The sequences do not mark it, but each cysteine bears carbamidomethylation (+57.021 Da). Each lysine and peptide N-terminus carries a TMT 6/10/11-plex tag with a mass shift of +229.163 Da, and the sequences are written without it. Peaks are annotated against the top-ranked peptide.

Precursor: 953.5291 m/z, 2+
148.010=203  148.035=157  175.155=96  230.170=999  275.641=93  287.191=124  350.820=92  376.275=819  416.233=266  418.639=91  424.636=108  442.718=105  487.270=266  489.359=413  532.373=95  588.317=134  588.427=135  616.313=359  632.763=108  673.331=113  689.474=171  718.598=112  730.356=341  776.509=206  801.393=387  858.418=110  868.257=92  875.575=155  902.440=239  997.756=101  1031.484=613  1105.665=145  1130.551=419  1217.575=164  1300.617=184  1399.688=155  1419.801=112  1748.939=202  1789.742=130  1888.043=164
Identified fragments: 376.275 -> y1+ +K | 489.359 -> y2+ +L | 588.427 -> y3+ +V | 689.474 -> y4+ +T | 776.509 -> y5+ +S | 875.575 -> y6+ +V | 1105.665 -> y8+ +TE | 287.191 -> b1+ +G | 416.233 -> b2+ +E | 487.270 -> b3+ +A | 616.313 -> b4+ +E | 730.356 -> b5+ +N | 801.393 -> b6+ +A | 902.440 -> b7+ +T | 1031.484 -> b8+ +E | 1130.551 -> b9+ +V | 1217.575 -> b10+ +S | 1300.617 -> b11-H2O+ | 1399.688 -> b12-H2O+ | 588.317 -> a4+ | 230.170 -> intact tag
Interpretation: GEAENATEVSTVLK [99%]
Molecular formula: C76[13C]8H142N18[15N]2O29 | Monoisotopic mass: 1905.0461 Da | Precursor mass error: -1.3 ppm | Matched intensity: 75% | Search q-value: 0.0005 | Source protein: Serine/threonine-protein kinase N1 (Pkn1, P70268) | Organism: Mus musculus | Order taken from the database: none

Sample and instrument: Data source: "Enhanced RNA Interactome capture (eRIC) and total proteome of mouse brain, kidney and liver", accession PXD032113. Species sampled: Mus musculus. The sample: strain: C57BL/6J; genotype: wild type. The proteins had been digested by trypsin. Measurements were performed with Orbitrap Fusion Lumos as the instrument.